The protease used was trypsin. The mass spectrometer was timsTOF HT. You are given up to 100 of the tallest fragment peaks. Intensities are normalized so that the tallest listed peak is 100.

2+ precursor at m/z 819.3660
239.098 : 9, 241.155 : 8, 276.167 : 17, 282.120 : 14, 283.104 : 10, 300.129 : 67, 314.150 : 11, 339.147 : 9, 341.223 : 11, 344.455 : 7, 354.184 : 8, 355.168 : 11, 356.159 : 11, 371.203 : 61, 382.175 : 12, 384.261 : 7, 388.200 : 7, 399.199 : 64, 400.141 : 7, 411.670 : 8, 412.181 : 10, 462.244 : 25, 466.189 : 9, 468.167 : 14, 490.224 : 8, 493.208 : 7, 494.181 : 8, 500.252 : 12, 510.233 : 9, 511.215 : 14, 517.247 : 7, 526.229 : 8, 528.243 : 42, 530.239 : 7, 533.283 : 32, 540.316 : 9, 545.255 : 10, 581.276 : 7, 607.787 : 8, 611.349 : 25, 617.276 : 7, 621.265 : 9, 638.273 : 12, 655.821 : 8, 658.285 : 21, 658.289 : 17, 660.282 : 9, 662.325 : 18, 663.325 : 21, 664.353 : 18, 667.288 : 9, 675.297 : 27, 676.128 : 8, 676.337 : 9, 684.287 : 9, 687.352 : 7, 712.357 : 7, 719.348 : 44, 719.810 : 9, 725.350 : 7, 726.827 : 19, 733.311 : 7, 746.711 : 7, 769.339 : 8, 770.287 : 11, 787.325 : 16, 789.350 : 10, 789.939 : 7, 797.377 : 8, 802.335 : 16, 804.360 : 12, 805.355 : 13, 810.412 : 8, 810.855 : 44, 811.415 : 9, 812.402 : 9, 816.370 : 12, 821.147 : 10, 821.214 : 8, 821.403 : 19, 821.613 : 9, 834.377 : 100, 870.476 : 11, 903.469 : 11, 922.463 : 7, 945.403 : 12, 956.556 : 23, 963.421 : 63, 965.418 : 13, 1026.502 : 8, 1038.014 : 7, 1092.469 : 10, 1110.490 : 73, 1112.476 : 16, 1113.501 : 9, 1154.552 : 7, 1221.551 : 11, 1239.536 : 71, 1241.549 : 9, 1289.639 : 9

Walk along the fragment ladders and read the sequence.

Precursor: m/z 819.3660; charge: 2+; neutral mass: 1636.717 Da.

Starting from water plus a proton (19.018), the y series reads from the C-terminus:
y2 276.167: +257.149 = a gap, perhaps E + K, or R + T
y3 462.244: +186.077 = W
y4 533.283: +71.039 = A
y5 662.325: +129.042 = E
y6 719.348: +57.023 = G
y7 834.377: +115.029 = perhaps D
y8 963.421: +129.044 = E
y9 1110.490: +147.069 = F
y10 1239.536: +129.046 = E
How far from the last y ion to MH+? 398.19 = a stretch of undetermined residues

For the b series, read from the N-terminus and start from a proton (1.007):
b(n) 300.129: +299.122 = a stretch of undetermined residues
b(n) 399.199: +99.070 = V
b(n) 528.243: +129.044 = E
b(n) 804.360: +276.117 = a gap, perhaps E + F

Partial sequence: {299.122}VEFE{115.029}GEAW{257.149}.

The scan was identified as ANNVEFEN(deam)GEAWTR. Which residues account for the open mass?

ANN weighs 299.123, for the gap of 299.122.
N(deam) weighs 115.027, for the gap of 115.029.
TR weighs 257.149, for the gap of 257.149.
Calculated mass 1636.712 Da; observed 1636.717 Da.

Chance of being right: 99%
Annotation: 276.167 is y2 | 462.244 is y3 | 533.283 is y4 | 662.325 is y5 | 719.348 is y6 | 834.377 is y7 | 963.421 is y8 | 1110.490 is y9 | 1239.536 is y10 | 726.827 is y12++ | 300.129 is b3 | 399.199 is b4 | 528.243 is b5 | 804.360 is b7 | 816.370 is y7-H2O | 945.403 is y8-H2O | 1092.469 is y9-H2O | 282.120 is b3-H2O | 283.104 is b3-NH3 | 382.175 is b4-NH3 | 510.233 is b5-H2O | 511.215 is b5-NH3 | 658.285 is b6-NH3 | 787.325 is b7-NH3 | 371.203 is a4 | 810.855 is parent-NH3++